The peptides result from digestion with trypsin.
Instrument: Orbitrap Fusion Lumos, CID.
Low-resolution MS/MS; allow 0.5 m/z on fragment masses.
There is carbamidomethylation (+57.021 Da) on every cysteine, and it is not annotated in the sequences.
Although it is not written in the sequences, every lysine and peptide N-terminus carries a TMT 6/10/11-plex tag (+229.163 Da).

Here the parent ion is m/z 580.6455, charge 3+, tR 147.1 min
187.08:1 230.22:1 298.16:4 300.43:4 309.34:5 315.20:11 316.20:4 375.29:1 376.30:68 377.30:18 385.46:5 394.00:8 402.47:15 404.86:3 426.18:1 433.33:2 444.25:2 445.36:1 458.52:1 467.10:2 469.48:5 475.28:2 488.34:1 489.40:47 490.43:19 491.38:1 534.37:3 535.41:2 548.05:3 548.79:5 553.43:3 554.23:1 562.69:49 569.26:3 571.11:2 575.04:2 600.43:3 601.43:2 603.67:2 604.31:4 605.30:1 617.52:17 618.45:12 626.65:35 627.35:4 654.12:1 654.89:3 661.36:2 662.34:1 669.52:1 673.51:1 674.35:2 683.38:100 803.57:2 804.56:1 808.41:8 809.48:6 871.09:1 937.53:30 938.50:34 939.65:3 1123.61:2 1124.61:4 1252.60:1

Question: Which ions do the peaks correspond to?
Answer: 376.30 y1+ +K, 489.40 y2+ +L, 617.52 y3+ +Q, 309.34 y3++, 803.57 y4+ +W, 402.47 y4++, 604.31 b3+ +MNE, 661.36 b4+ +G, 808.41 b5+ +F, 404.86 b5++, 937.53 b6+ +E, 469.48 b6++, 562.69 b7++ +W, 626.65 b8++ +Q, 600.43 y3-NH3+, 553.43 b7-H2O++, 377.30 y1+ iso1, 490.43 y2+ iso1, 605.30 b3+ iso1, 804.56 y4+ iso1

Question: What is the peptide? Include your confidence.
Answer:
  MNEGFEWQLK (99%)

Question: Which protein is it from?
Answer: Dual specificity protein phosphatase 12 (DUSP12, Q9UNI6), residues 154 to 163.

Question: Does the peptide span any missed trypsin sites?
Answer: There are none.

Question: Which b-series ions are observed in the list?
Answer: b3, b4, b5, b6, b7 and b8.

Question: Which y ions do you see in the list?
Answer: y1, y2, y3 and y4.